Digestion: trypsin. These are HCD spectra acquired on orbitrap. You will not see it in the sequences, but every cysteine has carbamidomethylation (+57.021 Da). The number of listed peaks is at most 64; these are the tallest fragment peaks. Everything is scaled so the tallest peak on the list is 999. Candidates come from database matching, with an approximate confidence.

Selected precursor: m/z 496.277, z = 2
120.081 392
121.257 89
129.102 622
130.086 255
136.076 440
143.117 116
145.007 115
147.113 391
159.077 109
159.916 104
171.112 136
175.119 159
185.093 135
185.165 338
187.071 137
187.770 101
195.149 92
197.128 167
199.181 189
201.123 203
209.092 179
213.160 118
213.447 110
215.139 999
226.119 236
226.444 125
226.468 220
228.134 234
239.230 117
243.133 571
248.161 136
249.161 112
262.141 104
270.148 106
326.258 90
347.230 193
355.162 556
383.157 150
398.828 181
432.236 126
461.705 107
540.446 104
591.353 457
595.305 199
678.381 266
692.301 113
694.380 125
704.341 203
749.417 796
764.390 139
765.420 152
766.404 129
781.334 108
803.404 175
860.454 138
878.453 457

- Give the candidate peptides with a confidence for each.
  {"IEASPFVTK": "high, 99%"}

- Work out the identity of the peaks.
  120.081 immonium F
129.102 y1-H2O
130.086 y1-NH3
147.113 y1
159.077 int. AS
185.093 int. SP
201.123 int. VT
215.139 a2
243.133 b2
248.161 y2
347.230 y3
591.353 y5
678.381 y6
749.417 y7
860.454 y8-H2O
878.453 y8

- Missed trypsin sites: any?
  The peptide contains none.